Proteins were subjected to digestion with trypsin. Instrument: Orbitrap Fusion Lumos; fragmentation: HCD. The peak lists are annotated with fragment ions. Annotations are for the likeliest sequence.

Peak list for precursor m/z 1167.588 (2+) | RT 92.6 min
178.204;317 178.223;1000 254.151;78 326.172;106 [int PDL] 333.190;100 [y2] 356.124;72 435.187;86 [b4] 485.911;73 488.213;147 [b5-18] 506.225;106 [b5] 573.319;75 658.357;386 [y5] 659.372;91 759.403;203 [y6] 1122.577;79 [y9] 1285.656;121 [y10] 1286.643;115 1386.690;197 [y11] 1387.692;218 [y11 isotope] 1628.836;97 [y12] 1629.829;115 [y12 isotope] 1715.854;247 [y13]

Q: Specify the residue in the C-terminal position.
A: Residue: lysine (K).

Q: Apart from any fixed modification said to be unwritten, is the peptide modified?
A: Yes, modified as follows: a diglycine remnant of ubiquitin on K8.

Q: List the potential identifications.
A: ATFDAISK[GG]TYSYLTPDLWK, probability 0.99

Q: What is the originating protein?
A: Small ribosomal subunit protein uS5 (RPS2, P15880), residues 239 to 257.

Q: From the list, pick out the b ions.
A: b4 and b5.